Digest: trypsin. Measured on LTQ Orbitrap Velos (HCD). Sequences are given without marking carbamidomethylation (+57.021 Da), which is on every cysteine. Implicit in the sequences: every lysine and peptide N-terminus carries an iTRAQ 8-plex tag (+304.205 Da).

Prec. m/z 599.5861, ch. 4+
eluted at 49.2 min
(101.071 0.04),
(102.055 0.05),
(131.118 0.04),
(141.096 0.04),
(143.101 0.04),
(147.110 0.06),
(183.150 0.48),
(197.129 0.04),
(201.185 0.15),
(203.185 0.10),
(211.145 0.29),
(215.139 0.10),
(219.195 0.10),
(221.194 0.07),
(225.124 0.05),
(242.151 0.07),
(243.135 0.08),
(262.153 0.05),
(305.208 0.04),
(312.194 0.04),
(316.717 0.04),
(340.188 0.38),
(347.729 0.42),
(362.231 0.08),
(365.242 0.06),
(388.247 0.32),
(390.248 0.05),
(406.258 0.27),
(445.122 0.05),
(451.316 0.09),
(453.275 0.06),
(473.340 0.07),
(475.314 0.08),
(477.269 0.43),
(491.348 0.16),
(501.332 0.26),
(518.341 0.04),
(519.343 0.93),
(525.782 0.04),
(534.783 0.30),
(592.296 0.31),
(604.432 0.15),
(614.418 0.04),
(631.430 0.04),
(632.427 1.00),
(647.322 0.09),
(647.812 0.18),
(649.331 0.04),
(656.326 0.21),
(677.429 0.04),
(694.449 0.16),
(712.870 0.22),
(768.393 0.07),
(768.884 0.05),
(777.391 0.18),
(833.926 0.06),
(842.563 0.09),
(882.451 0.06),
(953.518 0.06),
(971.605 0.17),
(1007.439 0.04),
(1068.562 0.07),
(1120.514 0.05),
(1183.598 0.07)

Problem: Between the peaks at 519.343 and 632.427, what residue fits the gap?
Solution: The gap is 113.084, which matches leucine or isoleucine (L/I), residue mass 113.084.

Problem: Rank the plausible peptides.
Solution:
- TLLPLELQDDGSDSRK (confidence 0.99)

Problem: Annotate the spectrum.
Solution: 101.071 Q immonium | 102.055 E immonium | 183.150 int LP-CO | 211.145 int LP | 215.139 int LE-CO | 225.124 int LE-H2O | 242.151 int LQ | 243.135 int LE | 305.208 whole tag | 340.188 int PLE | 347.729 y3++ | 406.258 b1+ | 451.316 y1+ | 453.275 int LPLE | 477.269 y6++ | 491.348 a2+ | 501.332 b2-H2O+ | 519.343 b2+ | 525.782 y7-H2O++ | 534.783 y7++ | 592.296 y8++ | 604.432 a3+ | 614.418 b3-H2O+ | 632.427 b3+ | 647.322 y9-H2O++ | 647.812 y9-NH3++ | 656.326 y9++ | 677.429 y3-NH3+ | 694.449 y3+ | 712.870 y10++ | 768.393 y11-H2O++ | 768.884 y11-NH3++ | 777.391 y11++ | 833.926 y12++ | 842.563 b5+ | 882.451 y13++ | 953.518 y6+ | 971.605 b6+ | 1068.562 y7+ | 1183.598 y8+

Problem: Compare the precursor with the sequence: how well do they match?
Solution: m/z (calc) = 599.5877; error = -2.6 ppm.

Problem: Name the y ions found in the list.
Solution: y1, y3, y6, y7, y8, y9, y10, y11, y12 and y13.

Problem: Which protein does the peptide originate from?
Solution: Vacuolar protein sorting-associated protein 72 homolog (Vps72, F7FDV0, Rattus norvegicus), residues 116 to 131.

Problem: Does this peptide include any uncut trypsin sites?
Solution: The count is 1, after R15.